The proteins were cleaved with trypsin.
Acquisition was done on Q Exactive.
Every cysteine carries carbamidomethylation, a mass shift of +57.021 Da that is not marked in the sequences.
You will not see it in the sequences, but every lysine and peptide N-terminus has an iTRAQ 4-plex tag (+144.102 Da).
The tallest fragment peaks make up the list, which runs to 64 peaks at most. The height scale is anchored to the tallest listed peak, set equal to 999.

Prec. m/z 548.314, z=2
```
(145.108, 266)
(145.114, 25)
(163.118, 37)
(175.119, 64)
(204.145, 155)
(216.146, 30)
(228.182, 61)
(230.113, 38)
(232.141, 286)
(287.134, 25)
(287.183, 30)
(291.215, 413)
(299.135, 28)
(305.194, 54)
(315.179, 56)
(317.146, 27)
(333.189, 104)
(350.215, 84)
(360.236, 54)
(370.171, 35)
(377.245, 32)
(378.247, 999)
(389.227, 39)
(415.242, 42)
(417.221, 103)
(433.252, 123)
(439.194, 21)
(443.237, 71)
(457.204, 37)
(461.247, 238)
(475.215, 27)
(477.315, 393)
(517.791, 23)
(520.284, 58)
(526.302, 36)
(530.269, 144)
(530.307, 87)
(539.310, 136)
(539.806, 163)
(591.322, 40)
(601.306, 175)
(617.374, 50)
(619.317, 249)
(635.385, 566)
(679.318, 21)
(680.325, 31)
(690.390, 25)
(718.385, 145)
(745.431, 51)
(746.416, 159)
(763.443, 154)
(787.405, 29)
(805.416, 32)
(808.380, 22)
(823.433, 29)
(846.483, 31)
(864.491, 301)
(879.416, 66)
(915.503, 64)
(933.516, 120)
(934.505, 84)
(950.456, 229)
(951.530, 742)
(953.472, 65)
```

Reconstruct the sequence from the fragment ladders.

Precursor m/z = 548.314, charge = 2+, neutral mass = 1094.613 Da.

For the y series, read from the C-terminus and start from water plus a proton (19.018):
y1 291.215: +272.197 = K(+144.10)
y2 378.247: +87.032 = S
y3 477.315: +99.068 = V
y5 635.385: +158.070 = a gap that could be A + S, or G + T
y6 763.443: +128.058 = Q
y7 864.491: +101.048 = T
Interval from the last y ion to the full peptide (MH+): 231.13 = S with the terminal +144.10

b ladder as read from the N-terminus, with a proton (1.007) as the base:
b1 232.141: +231.134 = S with the terminal +144.10
b2 333.189: +101.048 = T
b3 461.247: +128.058 = Q
b5 619.317: +158.070 = a gap that could be A + S, or G + T
b6 718.385: +99.068 = V
b7 805.416: +87.031 = S
The gap from the last b ion to the whole peptide (MH+, less water) is 272.19, which corresponds to K(+144.10)

From these steps alone: STQ{158.070}VSK.

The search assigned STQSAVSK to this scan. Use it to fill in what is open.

158.070: SA, 158.069 by calculation
Total: 1094.618 Da calculated, 1094.613 Da from the precursor.

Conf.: firm, 99%
Fragment annotation:
  145.108 whole tag
  204.145 a1+
  230.113 internal TQ
  232.141 b1+
  287.134 internal QSA
  291.215 y1+
  299.135 internal TQS-H2O
  305.194 a2+
  315.179 b2-H2O+
  317.146 internal TQS
  333.189 b2+
  360.236 y2-H2O+
  378.247 y2+
  433.252 a3+
  443.237 b3-H2O+
  461.247 b3+
  477.315 y3+
  530.269 b4-H2O+
  539.310 parent-H2O++
  539.806 parent-NH3++
  591.322 a5+
  601.306 b5-H2O+
  617.374 y5-H2O+
  619.317 b5+
  635.385 y5+
  690.390 a6+
  718.385 b6+
  745.431 y6-H2O+
  746.416 y6-NH3+
  763.443 y6+
  787.405 b7-H2O+
  805.416 b7+
  846.483 y7-H2O+
  864.491 y7+